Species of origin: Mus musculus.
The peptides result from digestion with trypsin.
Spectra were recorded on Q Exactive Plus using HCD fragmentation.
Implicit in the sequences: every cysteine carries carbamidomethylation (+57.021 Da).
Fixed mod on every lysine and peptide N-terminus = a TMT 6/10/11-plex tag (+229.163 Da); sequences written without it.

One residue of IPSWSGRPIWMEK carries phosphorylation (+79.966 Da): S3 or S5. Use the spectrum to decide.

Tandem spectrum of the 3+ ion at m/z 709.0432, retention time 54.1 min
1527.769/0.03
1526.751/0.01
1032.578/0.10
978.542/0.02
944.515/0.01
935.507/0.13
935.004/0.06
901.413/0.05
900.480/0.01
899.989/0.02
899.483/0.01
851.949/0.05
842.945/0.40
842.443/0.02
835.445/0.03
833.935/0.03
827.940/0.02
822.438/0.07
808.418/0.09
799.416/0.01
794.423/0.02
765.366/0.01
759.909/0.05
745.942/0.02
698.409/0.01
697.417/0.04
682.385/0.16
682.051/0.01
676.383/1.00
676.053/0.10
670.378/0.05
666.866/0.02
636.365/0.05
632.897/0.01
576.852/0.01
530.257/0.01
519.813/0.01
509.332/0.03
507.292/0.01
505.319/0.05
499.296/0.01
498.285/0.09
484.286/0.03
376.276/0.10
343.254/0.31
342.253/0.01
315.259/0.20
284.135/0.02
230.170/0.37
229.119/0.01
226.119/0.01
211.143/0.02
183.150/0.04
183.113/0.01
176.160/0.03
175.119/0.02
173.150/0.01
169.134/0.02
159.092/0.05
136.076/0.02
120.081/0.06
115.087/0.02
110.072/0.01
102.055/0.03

The ions y9 2+ at 666.866 and y10 2+ at 759.909 fit S3 and not S5. It is on S3, making the peptide IPS(ph)WSGRPIWMEK.

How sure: confident, 99%
What each peak is: 102.055: imm(E); 159.092: imm(W); 183.150: int(PI-CO); 211.143: int(PI); 230.170: intact tag; 315.259: a1; 343.254: b1; 376.276: y1; 498.285: b7-H3PO4 2+; 505.319: y2; 509.332: b3-H3PO4; 636.365: y3; 666.866: y9 2+; 676.383: precursor-H3PO4 3+; 759.909: y10 2+; 794.423: y11-H3PO4 2+; 822.438: y4; 842.945: y12-H3PO4 2+; 1032.578: y6